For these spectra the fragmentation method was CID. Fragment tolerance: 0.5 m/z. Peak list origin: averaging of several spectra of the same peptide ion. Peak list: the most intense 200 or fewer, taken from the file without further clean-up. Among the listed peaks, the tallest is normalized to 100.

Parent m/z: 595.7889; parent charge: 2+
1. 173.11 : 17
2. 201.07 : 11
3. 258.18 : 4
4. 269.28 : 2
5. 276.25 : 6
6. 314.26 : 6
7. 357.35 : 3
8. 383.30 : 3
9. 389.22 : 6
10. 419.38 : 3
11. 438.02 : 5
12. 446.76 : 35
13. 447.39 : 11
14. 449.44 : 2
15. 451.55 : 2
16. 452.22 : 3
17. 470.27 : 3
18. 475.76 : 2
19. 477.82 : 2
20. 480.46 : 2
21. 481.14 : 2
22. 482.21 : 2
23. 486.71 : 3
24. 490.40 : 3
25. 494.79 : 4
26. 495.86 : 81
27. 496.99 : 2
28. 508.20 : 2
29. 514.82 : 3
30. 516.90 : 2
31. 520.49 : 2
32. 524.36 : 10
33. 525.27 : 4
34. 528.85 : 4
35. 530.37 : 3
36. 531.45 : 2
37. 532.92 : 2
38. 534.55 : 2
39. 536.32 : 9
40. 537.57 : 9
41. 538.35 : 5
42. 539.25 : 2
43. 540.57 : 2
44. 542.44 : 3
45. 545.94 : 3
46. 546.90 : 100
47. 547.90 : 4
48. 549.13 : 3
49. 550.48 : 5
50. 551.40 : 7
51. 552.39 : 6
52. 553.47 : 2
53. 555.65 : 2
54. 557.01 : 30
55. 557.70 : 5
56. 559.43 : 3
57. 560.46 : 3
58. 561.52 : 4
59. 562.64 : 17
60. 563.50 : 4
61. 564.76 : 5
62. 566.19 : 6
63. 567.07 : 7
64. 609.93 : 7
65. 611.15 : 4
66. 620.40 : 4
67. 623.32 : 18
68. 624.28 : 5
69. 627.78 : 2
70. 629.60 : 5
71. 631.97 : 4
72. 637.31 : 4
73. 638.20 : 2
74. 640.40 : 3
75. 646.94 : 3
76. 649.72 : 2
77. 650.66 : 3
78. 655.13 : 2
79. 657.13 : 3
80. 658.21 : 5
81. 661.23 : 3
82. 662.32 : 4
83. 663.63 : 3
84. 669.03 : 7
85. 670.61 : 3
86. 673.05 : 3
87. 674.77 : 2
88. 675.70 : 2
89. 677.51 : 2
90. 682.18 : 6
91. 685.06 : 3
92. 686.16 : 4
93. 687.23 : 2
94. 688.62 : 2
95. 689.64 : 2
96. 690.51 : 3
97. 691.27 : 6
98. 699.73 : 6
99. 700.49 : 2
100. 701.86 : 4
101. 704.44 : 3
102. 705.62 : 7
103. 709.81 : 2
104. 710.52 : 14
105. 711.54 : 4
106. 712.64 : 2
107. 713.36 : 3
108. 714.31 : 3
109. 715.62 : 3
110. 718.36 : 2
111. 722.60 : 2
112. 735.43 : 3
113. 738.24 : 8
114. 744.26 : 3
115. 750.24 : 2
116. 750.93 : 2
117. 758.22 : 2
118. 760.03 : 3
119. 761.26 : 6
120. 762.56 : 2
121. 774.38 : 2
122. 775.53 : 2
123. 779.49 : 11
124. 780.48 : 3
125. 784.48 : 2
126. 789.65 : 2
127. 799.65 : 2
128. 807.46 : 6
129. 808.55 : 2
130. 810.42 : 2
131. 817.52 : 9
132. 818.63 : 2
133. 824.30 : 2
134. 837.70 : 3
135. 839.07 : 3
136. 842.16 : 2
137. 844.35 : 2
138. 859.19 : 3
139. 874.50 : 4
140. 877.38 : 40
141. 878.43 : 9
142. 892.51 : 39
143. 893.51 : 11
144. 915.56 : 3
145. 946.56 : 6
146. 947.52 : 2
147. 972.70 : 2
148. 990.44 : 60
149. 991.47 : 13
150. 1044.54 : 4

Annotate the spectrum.
546.90 (parent-H3PO4++), 495.86 (y8++), 990.44 (y8), 877.38 (y7), 892.51 (y8-H3PO4), 446.76 (y8-H3PO4++), 623.32 (y5), 173.11 (a2), 710.52 (y6), 991.47 (y8 isotope), 779.49 (y7-H3PO4), 201.07 (b2), 893.51 (y8-H3PO4 isotope), 536.32 (y4), 878.43 (y7 isotope), 817.52 (b8-H3PO4), 946.56 (b9-H3PO4), 389.22 (y3), 276.25 (y2), 314.26 (b3), 624.28 (y5 isotope), 1044.54 (b9), 711.54 (y6 isotope), 258.18 (y2-H2O), 780.48 (y7-H3PO4 isotope), 383.30 (b4-H3PO4), 704.44 (b7-H3PO4), 470.27 (b5-H3PO4), 947.52 (b9-H3PO4 isotope), 818.63 (b8-H3PO4 isotope)

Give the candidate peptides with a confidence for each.
SILS[+79.9663]SSFLEK
Certainty: confident, 98%

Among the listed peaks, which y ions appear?
y2, y3, y4, y5, y6, y7 and y8.

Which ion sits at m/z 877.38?
The signal at m/z 877.38 corresponds to y7, namely the last 7 residues (SSSFLEK), charge 1+.